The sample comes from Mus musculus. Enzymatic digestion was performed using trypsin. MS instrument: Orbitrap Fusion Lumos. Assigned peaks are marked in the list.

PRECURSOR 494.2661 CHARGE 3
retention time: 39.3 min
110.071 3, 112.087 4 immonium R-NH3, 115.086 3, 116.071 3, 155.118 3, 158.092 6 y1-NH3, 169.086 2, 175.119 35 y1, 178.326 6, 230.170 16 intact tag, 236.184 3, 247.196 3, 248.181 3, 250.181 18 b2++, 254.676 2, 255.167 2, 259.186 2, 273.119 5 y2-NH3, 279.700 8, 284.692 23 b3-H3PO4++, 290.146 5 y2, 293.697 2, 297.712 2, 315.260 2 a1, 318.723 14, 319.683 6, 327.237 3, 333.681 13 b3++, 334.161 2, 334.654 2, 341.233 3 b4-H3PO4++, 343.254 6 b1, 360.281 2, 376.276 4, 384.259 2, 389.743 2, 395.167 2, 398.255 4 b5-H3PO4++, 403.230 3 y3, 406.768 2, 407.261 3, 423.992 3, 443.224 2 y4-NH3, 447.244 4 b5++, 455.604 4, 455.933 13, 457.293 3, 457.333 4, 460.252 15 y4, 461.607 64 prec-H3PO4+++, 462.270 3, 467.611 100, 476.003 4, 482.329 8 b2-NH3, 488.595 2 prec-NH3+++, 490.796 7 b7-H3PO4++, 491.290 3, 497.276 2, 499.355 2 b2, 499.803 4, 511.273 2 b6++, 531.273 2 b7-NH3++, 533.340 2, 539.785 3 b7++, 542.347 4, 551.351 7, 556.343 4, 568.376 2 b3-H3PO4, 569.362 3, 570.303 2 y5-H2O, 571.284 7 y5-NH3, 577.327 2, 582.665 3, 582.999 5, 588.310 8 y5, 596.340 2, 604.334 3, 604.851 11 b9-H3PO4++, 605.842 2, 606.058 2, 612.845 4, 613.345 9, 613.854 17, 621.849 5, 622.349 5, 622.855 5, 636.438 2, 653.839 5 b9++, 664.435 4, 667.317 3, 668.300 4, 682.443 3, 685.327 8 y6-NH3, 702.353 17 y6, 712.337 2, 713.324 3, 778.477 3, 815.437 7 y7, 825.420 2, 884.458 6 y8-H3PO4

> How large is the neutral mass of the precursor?
Neutral mass = 3 × (m/z − 1.00728) = 1479.776 Da.

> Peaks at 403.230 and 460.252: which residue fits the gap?
Gap: 57.022 | Match: glycine (G) | Residue mass: 57.021

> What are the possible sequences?
[+229.1629]-LRS[+79.9663]INQGLDR (confidence 0.99)

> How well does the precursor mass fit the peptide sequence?
Referenced to the computed m/z of 494.2660, the error is +0.2 ppm.

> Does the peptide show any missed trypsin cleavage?
1, located after R2.

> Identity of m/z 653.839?
m/z 653.839 is identified as b9++, representing the first 9 residues (LRSINQGLD), charge 2+.

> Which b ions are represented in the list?
b1, b2, b3, b5, b6, b7 and b9.